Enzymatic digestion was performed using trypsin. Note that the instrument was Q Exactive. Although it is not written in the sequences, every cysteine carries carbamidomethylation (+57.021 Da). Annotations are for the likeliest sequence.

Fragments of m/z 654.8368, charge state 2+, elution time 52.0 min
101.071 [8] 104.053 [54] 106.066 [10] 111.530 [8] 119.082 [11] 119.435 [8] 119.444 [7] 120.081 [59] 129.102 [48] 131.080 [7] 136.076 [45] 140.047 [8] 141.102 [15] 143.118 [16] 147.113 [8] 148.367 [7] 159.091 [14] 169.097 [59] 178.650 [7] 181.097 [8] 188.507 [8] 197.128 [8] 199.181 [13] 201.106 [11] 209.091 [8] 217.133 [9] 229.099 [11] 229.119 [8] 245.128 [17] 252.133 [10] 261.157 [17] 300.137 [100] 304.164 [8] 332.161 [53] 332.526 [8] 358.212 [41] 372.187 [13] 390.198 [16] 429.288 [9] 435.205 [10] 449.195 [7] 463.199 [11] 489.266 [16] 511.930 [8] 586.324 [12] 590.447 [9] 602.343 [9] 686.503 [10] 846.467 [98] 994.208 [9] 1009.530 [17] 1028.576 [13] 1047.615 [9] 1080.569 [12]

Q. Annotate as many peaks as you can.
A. 104.05 Imm-M, 120.08 Imm-F, 129.10 y1-H2O, 136.08 Imm-Y, 141.10 int(PA-CO), 147.11 y1, 169.10 int(PA), 201.11 a2, 217.13 int(PF-CO), 229.10 b2, 229.12 int(VE), 245.13 int(PF), 261.16 y2, 300.14 b3, 332.16 int(PAY), 358.21 int(PFL), 372.19 y3-H2O, 390.20 y3, 435.21 a4, 463.20 b4, 489.27 y4, 586.32 int(PFLVE), 602.34 y5, 846.47 y7, 1009.53 y8, 1080.57 y9

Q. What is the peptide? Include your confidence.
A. MPAYPFLVENK
Confidence: 99%

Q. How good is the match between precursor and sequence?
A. The error is +0.5 ppm, given a calculated m/z of 654.8365.

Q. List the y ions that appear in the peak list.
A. y1, y2, y3, y4, y5, y7, y8 and y9.